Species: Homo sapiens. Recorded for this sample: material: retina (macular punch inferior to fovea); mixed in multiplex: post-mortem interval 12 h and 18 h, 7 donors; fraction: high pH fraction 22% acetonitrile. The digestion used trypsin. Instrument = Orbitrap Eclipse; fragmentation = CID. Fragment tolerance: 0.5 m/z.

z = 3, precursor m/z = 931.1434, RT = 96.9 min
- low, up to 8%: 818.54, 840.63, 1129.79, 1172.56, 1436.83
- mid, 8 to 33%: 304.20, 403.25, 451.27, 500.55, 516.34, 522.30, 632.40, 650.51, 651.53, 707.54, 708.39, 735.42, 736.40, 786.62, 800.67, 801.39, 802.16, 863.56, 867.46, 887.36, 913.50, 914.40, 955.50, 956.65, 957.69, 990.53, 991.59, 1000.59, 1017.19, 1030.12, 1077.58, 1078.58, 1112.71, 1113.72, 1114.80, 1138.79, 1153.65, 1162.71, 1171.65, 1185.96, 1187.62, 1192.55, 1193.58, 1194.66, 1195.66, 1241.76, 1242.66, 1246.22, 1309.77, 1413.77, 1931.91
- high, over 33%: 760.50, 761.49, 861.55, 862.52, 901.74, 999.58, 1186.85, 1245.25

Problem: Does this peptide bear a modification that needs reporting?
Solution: Yes, this peptide has a TMTpro tag on the N-terminus.

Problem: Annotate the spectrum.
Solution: y2 (304.20); y3 (403.25); y4 (516.34); y7 (861.55); y8 (990.53); y9 (1077.58); y10 (1192.55); b3 (632.40); b4 (760.50); b7 (999.58); b7²⁺ (500.55); b8 (1112.71); b9 (1241.76); b11 (1413.77); b11²⁺ (707.54); b12²⁺ (800.67); b14²⁺ (901.74); b18²⁺ (1138.79); b18-H2O²⁺ (1129.79); b4+i (761.49); b7+i (1000.59); y10+i (1193.58); b9+i (1242.66)

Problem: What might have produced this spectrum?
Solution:
1. [TMTpro]-LDVQPAALEDGWDSEPFTLVER [99%]

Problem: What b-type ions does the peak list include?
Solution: b3, b4, b7, b8, b9, b11, b12, b14 and b18.

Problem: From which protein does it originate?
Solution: Cytosolic non-specific dipeptidase (CNDP2, Q96KP4), residues 100 to 121.

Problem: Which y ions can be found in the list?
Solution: y2, y3, y4, y7, y8, y9 and y10.